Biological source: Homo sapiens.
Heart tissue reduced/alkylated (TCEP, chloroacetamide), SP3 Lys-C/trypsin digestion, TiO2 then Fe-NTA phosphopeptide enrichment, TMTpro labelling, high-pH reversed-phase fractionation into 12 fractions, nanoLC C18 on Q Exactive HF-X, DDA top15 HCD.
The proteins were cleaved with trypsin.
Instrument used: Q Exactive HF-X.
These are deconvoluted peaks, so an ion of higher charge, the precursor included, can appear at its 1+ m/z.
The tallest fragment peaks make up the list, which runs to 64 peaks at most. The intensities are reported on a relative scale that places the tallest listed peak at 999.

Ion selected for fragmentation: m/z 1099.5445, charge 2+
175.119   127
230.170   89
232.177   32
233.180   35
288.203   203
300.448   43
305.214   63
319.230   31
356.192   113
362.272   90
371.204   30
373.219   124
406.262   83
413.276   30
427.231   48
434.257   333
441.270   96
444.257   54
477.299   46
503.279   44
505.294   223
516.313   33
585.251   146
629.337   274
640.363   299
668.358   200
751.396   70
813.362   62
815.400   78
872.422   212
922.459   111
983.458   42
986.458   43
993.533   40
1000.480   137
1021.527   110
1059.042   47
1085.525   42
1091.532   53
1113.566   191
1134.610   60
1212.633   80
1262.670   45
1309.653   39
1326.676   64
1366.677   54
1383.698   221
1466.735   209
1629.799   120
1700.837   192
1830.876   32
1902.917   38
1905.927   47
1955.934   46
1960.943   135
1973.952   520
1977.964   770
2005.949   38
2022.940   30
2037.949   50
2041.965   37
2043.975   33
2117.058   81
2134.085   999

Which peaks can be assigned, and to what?
175.119 [y1 +R], 373.219 [y3 +PT], 444.257 [y4 +A], 629.337 [y6 +GQ], 1000.480 [y10], 1113.566 [y11 +L], 1212.633 [y12 +V], 434.257 [b1 +[+304.2071]-E], 505.294 [b2 +A], 668.358 [b3 +Y], 815.400 [b4 +M[+15.9949]], 872.422 [b5 +G], 986.458 [b6 +N], 1085.525 [b7 +V], 1326.676 [b9 +LQ], 1383.698 [b10 +G], 356.192 [y3-NH3], 427.231 [y4-NH3], 983.458 [y10-NH3], 1466.735 [y15-CH4SO], 1629.799 [y16-CH4SO], 1700.837 [y17-CH4SO], 751.396 [b4-CH4SO], 922.459 [b6-CH4SO], 1021.527 [b7-CH4SO], 1134.610 [b8-CH4SO], 1262.670 [b9-CH4SO], 1309.653 [b9-NH3], 2005.949 [b17-H2O], 406.262 [a1], 477.299 [a2], 640.363 [a3], 305.214 [cleaved tag]

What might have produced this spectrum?
[+304.2071]-EAYM[+15.9949]GNVLQGGEGQAPTR
ID confidence: 99%